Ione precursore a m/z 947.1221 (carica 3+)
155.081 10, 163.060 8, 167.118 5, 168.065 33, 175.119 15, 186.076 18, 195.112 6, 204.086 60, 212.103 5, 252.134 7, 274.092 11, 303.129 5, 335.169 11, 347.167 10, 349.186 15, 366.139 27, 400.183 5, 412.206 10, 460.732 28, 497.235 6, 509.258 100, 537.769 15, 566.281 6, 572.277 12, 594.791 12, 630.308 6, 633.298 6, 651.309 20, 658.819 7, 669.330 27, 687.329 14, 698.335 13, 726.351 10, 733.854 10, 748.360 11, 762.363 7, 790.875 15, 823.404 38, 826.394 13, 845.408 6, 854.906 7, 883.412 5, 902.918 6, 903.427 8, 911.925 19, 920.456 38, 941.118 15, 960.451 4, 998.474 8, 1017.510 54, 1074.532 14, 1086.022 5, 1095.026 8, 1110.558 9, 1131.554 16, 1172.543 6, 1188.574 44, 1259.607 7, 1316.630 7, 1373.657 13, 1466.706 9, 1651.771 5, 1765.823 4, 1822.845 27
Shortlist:
#1 STGGPPPGPPPPAGGGGGAGGAGGGPPPGPPGAGDR (0.99)
Modified residues: none
Precursor mass error: +0.4 ppm
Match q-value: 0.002
Precursor neutral mass: 2838.344 Da
Stretches of unproven order: S1-G4, P7-G8, P11-A13, G14-A19, P31-A33, G34-D35
Assigned peaks: 175.119: y1 | 347.167: y3 | 572.277: y6 | 669.330: y7 | 335.169: y7²⁺ | 726.351: y8 | 823.404: y9 | 412.206: y9²⁺ | 920.456: y10 | 460.732: y10²⁺ | 1017.510: y11 | 509.258: y11²⁺ | 1074.532: y12 | 537.769: y12²⁺ | 1131.554: y13 | 566.281: y13²⁺ | 1188.574: y14 | 594.791: y14²⁺ | 1259.607: y15 | 630.308: y15²⁺ | 1316.630: y16 | 658.819: y16²⁺ | 1373.657: y17 | 687.329: y17²⁺ | 1095.026: y28²⁺ | 303.129: b4 | 400.183: b5 | 497.235: b6 | 651.309: b8 | 748.360: b9 | 845.408: b10 | 1110.558: b13 | 1466.706: b19 | 1651.771: b22 | 1765.823: b24 | 1822.845: b25 | 903.427: y10-NH3 | 1086.022: y28-H2O²⁺ | 633.298: b8-H2O | 941.118: parent-H2O³⁺ | 155.081: internal-GP | 167.118: internal-PP-CO | 195.112: internal-PP | 212.103: internal-GGP | 252.134: internal-GPP | 349.186: internal-GPPP

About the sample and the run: Protein digestion was performed with trypsin. The peptide ions were fragmented by HCD.